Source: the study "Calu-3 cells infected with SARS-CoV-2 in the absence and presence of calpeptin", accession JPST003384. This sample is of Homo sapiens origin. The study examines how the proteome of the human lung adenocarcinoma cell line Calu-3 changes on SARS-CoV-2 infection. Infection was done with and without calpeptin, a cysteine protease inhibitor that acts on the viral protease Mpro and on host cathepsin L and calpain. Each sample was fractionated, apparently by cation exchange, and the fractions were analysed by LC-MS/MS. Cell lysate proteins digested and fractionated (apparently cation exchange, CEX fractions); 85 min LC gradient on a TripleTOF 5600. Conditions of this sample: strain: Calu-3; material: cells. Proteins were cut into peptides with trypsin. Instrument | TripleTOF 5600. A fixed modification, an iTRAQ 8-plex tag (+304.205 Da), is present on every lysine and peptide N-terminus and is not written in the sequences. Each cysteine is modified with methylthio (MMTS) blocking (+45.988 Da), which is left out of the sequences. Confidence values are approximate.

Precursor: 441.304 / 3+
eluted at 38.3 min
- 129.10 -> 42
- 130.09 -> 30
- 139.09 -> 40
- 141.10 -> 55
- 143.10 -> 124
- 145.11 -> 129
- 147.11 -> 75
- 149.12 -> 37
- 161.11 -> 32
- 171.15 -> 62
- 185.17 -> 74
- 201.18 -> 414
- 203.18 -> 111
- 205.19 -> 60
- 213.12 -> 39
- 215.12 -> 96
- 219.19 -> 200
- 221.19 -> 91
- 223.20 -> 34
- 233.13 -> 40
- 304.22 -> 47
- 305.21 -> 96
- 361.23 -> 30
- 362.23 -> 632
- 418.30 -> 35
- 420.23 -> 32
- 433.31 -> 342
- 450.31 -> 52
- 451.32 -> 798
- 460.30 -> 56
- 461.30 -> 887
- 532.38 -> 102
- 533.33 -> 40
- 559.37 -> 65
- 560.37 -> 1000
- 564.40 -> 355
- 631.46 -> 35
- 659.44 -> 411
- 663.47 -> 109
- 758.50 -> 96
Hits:
  GVVVVIK, probability 0.99
Modifications: only the fixed ones
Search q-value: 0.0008
Protein match: Large ribosomal subunit protein eL28 (RPL28, P46779)
Protein positions: 59-65
Observed mass: 1320.890 Da
Ions assigned: 560.37 is b3, 461.30 is b2, 451.32 is y1, 362.23 is b1, 659.44 is b4, 564.40 is y2, 433.31 is a2, 663.47 is y3, 532.38 is a3, 305.21 is whole tag, 758.50 is b5